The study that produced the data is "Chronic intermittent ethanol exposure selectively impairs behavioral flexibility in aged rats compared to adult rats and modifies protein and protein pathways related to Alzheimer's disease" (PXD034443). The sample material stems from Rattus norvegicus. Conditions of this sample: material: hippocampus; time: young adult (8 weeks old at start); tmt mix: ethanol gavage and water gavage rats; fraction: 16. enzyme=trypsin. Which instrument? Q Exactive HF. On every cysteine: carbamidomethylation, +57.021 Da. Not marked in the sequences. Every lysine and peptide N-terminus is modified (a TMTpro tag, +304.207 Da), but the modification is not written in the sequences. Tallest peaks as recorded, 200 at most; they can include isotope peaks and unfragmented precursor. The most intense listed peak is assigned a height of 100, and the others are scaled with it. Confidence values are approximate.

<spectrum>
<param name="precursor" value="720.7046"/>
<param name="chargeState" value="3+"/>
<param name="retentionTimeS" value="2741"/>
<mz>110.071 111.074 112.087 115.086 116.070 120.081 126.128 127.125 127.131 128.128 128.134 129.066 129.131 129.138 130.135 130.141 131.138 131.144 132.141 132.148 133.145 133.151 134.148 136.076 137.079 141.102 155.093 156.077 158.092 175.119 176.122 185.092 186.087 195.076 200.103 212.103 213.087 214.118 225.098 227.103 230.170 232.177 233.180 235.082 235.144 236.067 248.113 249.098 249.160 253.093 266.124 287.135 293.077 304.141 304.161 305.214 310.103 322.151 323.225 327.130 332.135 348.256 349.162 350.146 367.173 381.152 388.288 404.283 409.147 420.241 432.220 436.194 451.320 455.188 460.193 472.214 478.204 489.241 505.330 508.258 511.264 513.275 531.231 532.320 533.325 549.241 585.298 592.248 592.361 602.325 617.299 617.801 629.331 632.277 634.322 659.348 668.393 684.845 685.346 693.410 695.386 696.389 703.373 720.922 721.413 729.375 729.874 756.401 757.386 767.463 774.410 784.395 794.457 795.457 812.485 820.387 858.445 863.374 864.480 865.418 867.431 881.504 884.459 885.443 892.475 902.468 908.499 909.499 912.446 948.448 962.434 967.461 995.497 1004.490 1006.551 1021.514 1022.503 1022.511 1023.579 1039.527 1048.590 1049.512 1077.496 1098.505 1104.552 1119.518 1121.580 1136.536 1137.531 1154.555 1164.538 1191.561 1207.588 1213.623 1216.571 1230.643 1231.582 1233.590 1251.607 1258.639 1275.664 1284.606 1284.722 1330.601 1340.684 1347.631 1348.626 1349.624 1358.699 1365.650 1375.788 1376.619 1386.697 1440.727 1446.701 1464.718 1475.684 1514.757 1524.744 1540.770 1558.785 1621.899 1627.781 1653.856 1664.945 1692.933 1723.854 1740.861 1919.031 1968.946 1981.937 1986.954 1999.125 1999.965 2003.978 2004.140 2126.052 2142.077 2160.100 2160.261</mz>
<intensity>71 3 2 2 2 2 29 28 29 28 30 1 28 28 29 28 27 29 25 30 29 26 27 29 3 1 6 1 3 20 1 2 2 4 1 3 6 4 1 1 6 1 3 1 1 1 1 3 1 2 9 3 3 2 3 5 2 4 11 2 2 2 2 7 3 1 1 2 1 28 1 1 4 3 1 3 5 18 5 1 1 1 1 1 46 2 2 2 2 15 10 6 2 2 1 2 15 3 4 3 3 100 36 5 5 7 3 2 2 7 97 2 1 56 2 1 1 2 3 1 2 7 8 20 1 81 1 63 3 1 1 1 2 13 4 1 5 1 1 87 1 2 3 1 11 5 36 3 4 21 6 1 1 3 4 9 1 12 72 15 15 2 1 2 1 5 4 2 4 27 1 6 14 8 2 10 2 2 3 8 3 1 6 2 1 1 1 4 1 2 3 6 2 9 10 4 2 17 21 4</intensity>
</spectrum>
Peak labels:
y1	175.119
y2	304.161
y3	432.220
y4	489.241
y5	602.325
y6	703.373
y7	774.410
y8	902.468
y9	1039.527
y10	1154.555
y11	1251.607
y12	1365.650
y13	1464.718
y14	1627.781
y15	1740.861
b1	420.241
b2	533.325
b3	696.389
b4	795.457
b5	909.499
b6	1006.551
b7	1121.580
b8	1258.639
b9	1386.697
b10^2+	729.375
b11	1558.785
y1-NH3	158.092
y2-NH3	287.135
y4-NH3	472.214
y5-NH3	585.298
y7-H2O	756.401
y7-NH3	757.386
y8-H2O	884.459
y8-NH3	885.443
y9-H2O	1021.514
y9-NH3	1022.503
y9-H2O^2+	511.264
y10-H2O	1136.536
y10-NH3	1137.531
y11-H2O	1233.590
y11-H2O^2+	617.299
y12-H2O	1347.631
y13-H2O	1446.701
y15-NH3	1723.854
b5-NH3	892.475
b7-NH3	1104.552
b9-H2O^2+	684.845
b11-H2O	1540.770
b12-H2O	1653.856
b15-NH3	1968.946
a2	505.330
a3	668.393
a4	767.463
a5	881.504
a8	1230.643
a9	1358.699
parent	2160.100
internal-PN(deam)-CO	185.092
internal-GQ	186.087
internal-QA	200.103
internal-NP	212.103
internal-PN(deam)	213.087
internal-VN	214.118
internal-N(deam)H-CO	225.098
internal-N(deam)H	253.093
internal-HQ	266.124
internal-NPN(deam)	327.130
internal-PN(deam)H	350.146
internal-N(deam)HQ	381.152
internal-PN(deam)HQ	478.204
internal-PN(deam)HQA	549.241
H immonium	110.071
R-NH3 immonium	112.087
Y immonium	136.076
whole tag	305.214
reporter ion	126.128
reporter ion	127.125
reporter ion	127.131
reporter ion	128.128
reporter ion	128.134
reporter ion	129.131
reporter ion	129.138
reporter ion	130.135
reporter ion	130.141
reporter ion	131.138
reporter ion	131.144
reporter ion	132.141
reporter ion	132.148
reporter ion	133.145
reporter ion	133.151
reporter ion	134.148
H immonium isotope	111.074
Y immonium isotope	137.079
y1 isotope	176.122
y11-H2O^2+ isotope	617.801
b9-H2O^2+ isotope	685.346
b10^2+ isotope	729.874
y9-H2O isotope	1022.511
y12-H2O isotope	1348.626
y12-H2O 2nd isotope	1349.624
Call: DLYVNPN(deam)HQATLGQER
Reliability: very strong
Other contenders: none in contention
Modified residues: deamidation on N7 | Theoretical neutral mass: 2159.0932 Da | Intensity explained: 86% | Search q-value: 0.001 | Source protein: Brefeldin A-inhibited guanine nucleotide-exchange protein 2 (Arfgef2, Q7TSU1) | Residues: 587-602 | Neutral mass: 2159.092 Da | Order taken from the database: none